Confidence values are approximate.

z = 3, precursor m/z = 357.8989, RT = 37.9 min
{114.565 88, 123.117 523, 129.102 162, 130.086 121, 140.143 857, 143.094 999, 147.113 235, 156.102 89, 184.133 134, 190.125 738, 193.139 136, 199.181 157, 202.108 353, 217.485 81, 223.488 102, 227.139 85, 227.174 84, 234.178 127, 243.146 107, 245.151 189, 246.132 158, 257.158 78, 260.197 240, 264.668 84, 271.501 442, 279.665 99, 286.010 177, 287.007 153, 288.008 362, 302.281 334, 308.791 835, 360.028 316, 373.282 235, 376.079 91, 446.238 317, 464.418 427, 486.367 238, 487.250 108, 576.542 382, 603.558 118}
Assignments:
ion	m/z
y1-H2O	129.10
y1-NH3	130.09
y1	147.11
y2	260.20
y3	373.28
y4	486.37
b4	487.25
ID: TK(cam)EAVLLLK
P(correct): 15%
Alternatives: TKE(cam)AVLLLK (15%); something else (70%)
Observed mass: 1070.675 Da

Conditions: Sampled organism(s): Homo sapiens. enzyme=trypsin. Acquisition details: instrument Q Exactive, fragmentation HCD.